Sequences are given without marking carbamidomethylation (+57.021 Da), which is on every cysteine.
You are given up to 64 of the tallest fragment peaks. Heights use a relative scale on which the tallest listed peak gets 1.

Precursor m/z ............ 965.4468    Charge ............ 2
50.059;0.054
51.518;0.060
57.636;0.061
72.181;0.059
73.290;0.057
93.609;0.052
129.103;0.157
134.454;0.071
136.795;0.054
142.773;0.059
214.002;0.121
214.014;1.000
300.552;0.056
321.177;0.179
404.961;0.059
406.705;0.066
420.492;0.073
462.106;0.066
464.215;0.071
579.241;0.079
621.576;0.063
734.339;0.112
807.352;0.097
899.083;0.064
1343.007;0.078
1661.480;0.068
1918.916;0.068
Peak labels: 321.18 = y3 +SSK; 734.34 = y7; 464.22 = b4; 579.24 = b5 +D; 807.35 = b7 +LD; 129.10 = y1-H2O
Candidate peptides:
  DGKYDLDFKNPNSDSSK | strong, 90%
Formula: C82H124N22O32 | Mass error: +2.0 ppm | Intensity explained: 23% | Cleavages seen: 5 of 16 | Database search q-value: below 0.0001 | From protein: phosphopyruvate hydratase (CNAG_03072, J9VGV0) | Location: 255-271 | Observed mass: 1928.879 Da

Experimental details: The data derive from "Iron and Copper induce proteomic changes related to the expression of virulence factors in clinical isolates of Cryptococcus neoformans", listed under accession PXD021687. Sample from Cryptococcus neoformans VNI. The study asks how combined iron and copper exposure changes the cytoplasmic proteome of two clinical isolates of Cryptococcus neoformans var. grubii VNI with high and low pathogenicity. Each isolate was grown in minimal medium with or without 50 µM iron plus 500 µM copper, in four biological replicates, and the conditions were compared by label-free quantitative proteomics. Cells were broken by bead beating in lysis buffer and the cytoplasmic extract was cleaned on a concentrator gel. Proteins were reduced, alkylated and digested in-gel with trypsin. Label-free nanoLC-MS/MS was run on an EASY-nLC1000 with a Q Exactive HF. Experimental condition: strain: clinical isolate 2807 (VNI); material: cytoplasmic protein extract of yeast cells; medium: minimal medium. The proteins had been digested by trypsin. MS/MS acquired on Q Exactive HF.